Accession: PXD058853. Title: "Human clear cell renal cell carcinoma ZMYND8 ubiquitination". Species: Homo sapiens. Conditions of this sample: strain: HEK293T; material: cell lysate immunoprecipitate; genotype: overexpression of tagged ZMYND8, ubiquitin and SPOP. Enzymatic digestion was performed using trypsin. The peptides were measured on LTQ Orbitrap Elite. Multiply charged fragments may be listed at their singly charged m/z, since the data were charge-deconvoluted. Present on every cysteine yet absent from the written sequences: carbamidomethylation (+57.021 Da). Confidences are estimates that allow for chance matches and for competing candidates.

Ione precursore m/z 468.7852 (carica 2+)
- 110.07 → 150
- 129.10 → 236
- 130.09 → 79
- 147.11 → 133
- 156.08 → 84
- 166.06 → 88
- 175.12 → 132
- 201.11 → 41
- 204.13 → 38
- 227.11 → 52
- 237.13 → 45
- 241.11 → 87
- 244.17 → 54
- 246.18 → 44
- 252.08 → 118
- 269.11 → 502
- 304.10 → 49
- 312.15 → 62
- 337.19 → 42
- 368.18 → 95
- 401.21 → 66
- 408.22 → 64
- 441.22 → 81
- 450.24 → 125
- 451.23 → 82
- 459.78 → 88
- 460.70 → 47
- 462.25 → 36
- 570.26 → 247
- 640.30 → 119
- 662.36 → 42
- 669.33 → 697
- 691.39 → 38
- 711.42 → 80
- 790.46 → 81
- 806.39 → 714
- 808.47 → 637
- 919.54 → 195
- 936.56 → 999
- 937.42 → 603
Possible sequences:
1. KPGAHVTVK [strong]
Modifications: none | Elemental formula: C42H73N13O11 | Intensity explained: 37% | Bonds covered: 4 of 8 | Protein match: Heterogeneous nuclear ribonucleoproteins A2/B1 (HNRNPA2B1, P22626) | Neutral mass: 935.556 Da | Specificity: one end was not made by the enzyme
Marked peaks: 110.07: Imm-H | 129.10: y1-H2O | 130.09: y1-NH3 | 147.11: y1 | 237.13: b5-H2O++ | 246.18: y2 | 337.19: b4-NH3 | 459.78: precursor-H2O++ | 691.39: b7 | 711.42: y7 | 790.46: b8 | 808.47: y8 | 936.56: precursor